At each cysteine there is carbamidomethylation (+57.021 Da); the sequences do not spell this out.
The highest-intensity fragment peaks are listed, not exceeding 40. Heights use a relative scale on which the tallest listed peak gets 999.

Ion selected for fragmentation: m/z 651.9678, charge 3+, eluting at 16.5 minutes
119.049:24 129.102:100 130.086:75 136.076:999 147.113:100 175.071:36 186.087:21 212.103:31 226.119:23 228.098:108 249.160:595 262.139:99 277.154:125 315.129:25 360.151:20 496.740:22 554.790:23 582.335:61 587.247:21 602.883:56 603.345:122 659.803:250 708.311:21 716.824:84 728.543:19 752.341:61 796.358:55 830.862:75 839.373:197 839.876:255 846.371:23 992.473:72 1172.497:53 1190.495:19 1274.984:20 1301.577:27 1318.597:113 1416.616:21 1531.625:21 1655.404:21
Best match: YLSSANPNDNRTSSNADK (90%)
PTMs: none
Chemical formula: C78H124N26O33
Calculated monoisotopic mass: 1952.8824 Da
Error: -0.4 ppm
Matched intensity: 83%
Bond coverage: 7 of 17
Protein match: Rho-associated protein kinase 1 (ROCK1, Q13464)
Residues: 405-422
Taxon: Homo sapiens
Order not fixed by the main ion series: Y1-L2, P7-D9, N10-A16
Explained peaks: y1-H2O at 129.102, y1-NH3 at 130.086, imm. Y at 136.076, y1 at 147.113, int(SS) at 175.071, int(AN) at 186.087, int(NP) at 212.103, a2 at 249.160, y2 at 262.139, b2 at 277.154, int(SSAN) at 360.151, y9²⁺ at 496.740, y12²⁺ at 659.803, y13-NH3²⁺ at 708.311, y13²⁺ at 716.824, y14²⁺ at 752.341, y16-NH3²⁺ at 830.862, y16²⁺ at 839.373, y16²⁺ 13C at 839.876, y9 at 992.473, y12-NH3 at 1301.577, y12 at 1318.597

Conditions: Sample organism: Homo sapiens. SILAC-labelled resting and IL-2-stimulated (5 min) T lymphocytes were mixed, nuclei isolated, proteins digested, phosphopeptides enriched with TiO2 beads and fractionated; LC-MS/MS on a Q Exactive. Sample details: material: T lymphocyte nuclei; extract: TiO2 phosphopeptide enrichment; silac mix: resting vs IL-2 stimulated 5 min. Proteolysis was carried out with trypsin. The fragmentation method was HCD.